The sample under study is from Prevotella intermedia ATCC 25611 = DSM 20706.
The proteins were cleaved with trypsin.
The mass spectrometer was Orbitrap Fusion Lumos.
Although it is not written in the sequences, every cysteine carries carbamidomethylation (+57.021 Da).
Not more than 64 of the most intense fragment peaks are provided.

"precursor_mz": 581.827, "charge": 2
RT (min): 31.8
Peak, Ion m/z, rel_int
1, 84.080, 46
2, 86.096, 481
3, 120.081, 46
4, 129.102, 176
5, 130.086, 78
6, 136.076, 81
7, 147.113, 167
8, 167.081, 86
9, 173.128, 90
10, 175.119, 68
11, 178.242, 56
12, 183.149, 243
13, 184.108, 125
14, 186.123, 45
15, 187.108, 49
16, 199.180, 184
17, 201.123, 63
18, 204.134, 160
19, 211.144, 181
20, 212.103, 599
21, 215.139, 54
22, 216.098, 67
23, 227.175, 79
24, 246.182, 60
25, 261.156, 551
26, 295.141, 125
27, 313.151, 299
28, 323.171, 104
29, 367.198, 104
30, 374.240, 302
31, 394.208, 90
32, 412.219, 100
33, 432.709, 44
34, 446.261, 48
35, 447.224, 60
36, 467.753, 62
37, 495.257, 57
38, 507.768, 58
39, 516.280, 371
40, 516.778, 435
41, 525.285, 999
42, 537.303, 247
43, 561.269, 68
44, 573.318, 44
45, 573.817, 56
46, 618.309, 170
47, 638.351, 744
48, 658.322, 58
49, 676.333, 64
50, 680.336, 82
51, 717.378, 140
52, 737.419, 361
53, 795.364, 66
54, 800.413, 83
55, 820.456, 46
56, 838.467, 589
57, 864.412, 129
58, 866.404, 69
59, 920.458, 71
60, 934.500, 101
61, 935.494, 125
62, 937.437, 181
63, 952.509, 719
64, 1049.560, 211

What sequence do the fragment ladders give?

The precursor's neutral mass is 1161.639 Da, given m/z 581.827 and charge 2+.

y ions in order from the C-terminus, measured from water plus a proton (19.018):
y1 147.113: +128.095 = K
y2 204.134: +57.021 = G
y3 261.156: +57.022 = G
y4 374.240: +113.084 = L/I
y5 537.303: +163.063 = Y
y6 638.351: +101.048 = T
y7 737.419: +99.068 = V
y8 838.467: +101.048 = T
y9 952.509: +114.042 = N
y10 1049.560: +97.051 = P
Intact peptide (MH+) less the final y ion: 113.09 = L/I

It matches IPNTVTYIGGK, which is 1161.639 Da by calculation. Note that the steps do not separate L from I.

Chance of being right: 99%
Peak labels: 84.080 -> immonium K-NH3, 86.096 -> immonium L/I, 129.102 -> y1-H2O, 130.086 -> y1-NH3, 136.076 -> immonium Y, 147.113 -> y1, 173.128 -> internal TV-CO, 183.149 -> a2, 184.108 -> internal PN-CO, 186.123 -> y2-H2O, 187.108 -> y2-NH3, 201.123 -> internal TV, 204.134 -> y2, 211.144 -> b2, 212.103 -> internal PN, 216.098 -> internal NT, 261.156 -> y3, 295.141 -> internal PNT-H2O, 313.151 -> internal PNT, 374.240 -> y4, 412.219 -> internal PNTV, 467.753 -> y9-H2O++, 516.280 -> y10-H2O++, 516.778 -> y10-H2O++ M+1, 525.285 -> y10++, 537.303 -> y5, 573.318 -> parent-NH3++, 573.817 -> parent-NH3++ M+1, 638.351 -> y6, 676.333 -> internal PNTVTY, 737.419 -> y7, 820.456 -> y8-H2O, 838.467 -> y8, 934.500 -> y9-H2O, 952.509 -> y9, 1049.560 -> y10
Looks chimeric with: VSIM(+15.99)VGDAEVK, 2+, precursor 582.30. Ions: 246.182 -> y2, 446.261 -> y4, 447.224 -> b4, 618.309 -> y6, 717.378 -> y7, 864.412 -> y8